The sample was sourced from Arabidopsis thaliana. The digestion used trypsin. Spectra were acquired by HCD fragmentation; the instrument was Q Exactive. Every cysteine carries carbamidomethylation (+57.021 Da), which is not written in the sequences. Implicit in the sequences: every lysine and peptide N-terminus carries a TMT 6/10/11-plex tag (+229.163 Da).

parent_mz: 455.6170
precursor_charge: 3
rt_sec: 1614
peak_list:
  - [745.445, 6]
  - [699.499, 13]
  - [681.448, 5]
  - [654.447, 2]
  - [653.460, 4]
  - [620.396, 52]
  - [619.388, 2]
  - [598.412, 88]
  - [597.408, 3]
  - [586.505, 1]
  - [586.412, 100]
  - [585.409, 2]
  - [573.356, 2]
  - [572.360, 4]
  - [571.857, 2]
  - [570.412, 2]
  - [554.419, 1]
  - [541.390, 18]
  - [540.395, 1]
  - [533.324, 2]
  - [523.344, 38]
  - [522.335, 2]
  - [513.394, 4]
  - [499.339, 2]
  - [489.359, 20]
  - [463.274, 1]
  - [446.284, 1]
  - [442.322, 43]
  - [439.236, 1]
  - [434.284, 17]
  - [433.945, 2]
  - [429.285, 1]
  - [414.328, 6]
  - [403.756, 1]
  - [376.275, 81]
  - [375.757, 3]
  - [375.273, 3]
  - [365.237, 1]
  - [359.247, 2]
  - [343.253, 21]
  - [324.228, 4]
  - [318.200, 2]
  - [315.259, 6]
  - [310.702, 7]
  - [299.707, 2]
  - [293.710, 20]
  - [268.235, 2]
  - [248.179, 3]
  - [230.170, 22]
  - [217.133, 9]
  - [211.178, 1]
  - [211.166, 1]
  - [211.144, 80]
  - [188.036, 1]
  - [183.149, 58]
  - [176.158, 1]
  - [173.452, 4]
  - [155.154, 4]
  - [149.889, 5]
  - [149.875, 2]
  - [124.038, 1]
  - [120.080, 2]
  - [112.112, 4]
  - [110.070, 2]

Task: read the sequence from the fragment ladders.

The precursor ion at m/z 455.6170 carries charge 3+, so its neutral mass is 1363.829 Da.

y-ion ladder, read starting at the C-terminus, from H2O plus a proton (19.018):
y1 376.275: +357.257 = K(+229.16)
y2 523.344: +147.069 = F
y3 620.396: +97.052 = P
Step from the last y ion to MH+: 744.44 = a gap of unknown composition

We read the b series from the N-terminus, starting from a proton (1.007):
b1 343.253: +342.246 = L/I with the terminal +229.16
b2 442.322: +99.069 = V
b3 541.390: +99.068 = V
b4 598.412: +57.022 = G
b5 745.445: +147.033 = M(+15.99)
Whole peptide (MH+, less water) minus the last b ion: 601.38 = a gap of unknown composition

The matched sequence, LVVGM(ox)PFK, has a theoretical mass of 1363.830 Da. Caveat: nothing in these steps tells L from I.

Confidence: very high
Ion assignments: imm F at 120.080; cleaved tag at 230.170; y3^2 at 310.702; a1 at 315.259; b1 at 343.253; y1-NH3 at 359.247; y1 at 376.275; a2 at 414.328; parent-CH4SO^3 at 434.284; b2 at 442.322; a3 at 513.394; y2 at 523.344; b3 at 541.390; b4 at 598.412; y3 at 620.396; b5-CH4SO at 681.448; b5 at 745.445